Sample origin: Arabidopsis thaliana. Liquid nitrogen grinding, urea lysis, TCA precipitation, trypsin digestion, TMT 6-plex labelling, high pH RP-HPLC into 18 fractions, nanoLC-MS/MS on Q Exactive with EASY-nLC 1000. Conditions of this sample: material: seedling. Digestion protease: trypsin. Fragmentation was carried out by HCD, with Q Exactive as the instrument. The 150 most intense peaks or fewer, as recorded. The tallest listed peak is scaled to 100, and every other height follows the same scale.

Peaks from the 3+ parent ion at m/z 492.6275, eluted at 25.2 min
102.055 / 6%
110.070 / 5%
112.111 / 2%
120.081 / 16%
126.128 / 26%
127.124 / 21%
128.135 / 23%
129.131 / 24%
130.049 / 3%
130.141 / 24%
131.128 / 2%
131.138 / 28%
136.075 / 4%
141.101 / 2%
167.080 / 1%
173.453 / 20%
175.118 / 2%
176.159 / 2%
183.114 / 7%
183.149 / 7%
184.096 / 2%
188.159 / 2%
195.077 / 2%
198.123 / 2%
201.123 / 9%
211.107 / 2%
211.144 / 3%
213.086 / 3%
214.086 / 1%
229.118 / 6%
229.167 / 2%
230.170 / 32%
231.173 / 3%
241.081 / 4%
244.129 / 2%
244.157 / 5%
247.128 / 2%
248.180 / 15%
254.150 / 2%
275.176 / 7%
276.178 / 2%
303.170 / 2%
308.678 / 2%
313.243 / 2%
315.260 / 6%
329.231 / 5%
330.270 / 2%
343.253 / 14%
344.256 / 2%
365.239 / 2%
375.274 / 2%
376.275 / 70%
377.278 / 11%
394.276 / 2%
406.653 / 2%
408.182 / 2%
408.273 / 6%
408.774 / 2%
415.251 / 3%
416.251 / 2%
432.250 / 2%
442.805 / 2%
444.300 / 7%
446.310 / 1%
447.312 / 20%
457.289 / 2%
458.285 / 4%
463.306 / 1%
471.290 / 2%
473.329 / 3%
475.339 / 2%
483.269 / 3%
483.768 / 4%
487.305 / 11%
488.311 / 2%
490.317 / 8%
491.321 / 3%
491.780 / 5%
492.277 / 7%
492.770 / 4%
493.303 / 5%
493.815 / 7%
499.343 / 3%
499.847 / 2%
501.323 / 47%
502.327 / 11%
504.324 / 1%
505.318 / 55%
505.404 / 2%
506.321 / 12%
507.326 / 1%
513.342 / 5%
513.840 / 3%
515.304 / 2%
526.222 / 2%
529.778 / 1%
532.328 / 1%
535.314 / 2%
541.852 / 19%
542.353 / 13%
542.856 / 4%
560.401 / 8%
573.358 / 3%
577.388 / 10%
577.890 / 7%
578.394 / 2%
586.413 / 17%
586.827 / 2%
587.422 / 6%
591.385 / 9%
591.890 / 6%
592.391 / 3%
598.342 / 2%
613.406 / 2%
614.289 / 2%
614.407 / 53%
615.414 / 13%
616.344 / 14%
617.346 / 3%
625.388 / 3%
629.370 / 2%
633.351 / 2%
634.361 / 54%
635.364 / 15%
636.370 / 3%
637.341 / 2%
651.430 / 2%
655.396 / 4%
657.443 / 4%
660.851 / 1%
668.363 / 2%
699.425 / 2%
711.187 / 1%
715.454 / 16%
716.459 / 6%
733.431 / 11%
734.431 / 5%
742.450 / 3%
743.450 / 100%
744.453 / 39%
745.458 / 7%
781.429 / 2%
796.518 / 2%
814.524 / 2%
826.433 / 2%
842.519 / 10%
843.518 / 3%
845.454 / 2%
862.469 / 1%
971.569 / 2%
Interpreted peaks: 376.275: y1, 505.318: y2, 634.361: y3, 733.431: y4, 862.469: y5, 343.253: b1, 444.300: b2, 501.323: b3, 614.407: b4, 743.450: b5, 842.519: b6, 971.569: b7, 487.305: y2-H2O, 244.157: y2-H2O^2, 616.344: y3-H2O, 308.678: y3-H2O^2, 315.260: a1, 473.329: a3, 586.413: a4, 715.454: a5, 814.524: a6, 201.123: internal EV-CO, 211.107: internal EV-H2O, 229.118: internal EV, 102.055: Imm-E, 230.170: intact tag, 126.128: reporter ion, 127.124: reporter ion, 128.135: reporter ion, 129.131: reporter ion, 130.141: reporter ion, 131.138: reporter ion, 231.173: intact tag 13C, 344.256: b1 13C, 377.278: y1 13C, 488.311: y2-H2O 13C, 502.327: b3 13C, 506.321: y2 13C, 507.326: y2 13C2, 587.422: a4 13C, 615.414: b4 13C, 617.346: y3-H2O 13C, 635.364: y3 13C, 636.370: y3 13C2, 716.459: a5 13C, 734.431: y4 13C, 744.453: b5 13C, 745.458: b5 13C2, 843.518: b6 13C
Peptide call: [+229.1629]-ITGLEVEEK[+229.1629] [99%]
PTMs: a TMT 6/10/11-plex tag on the N-terminus and a TMT 6/10/11-plex tag on K9 | Formula: C60[13C]8H116N12[15N]2O21 | Error: -2.8 ppm | Matched intensity: 68% | Bonds covered: 8 of 8 | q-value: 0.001 | Precursor neutral mass: 1474.861 Da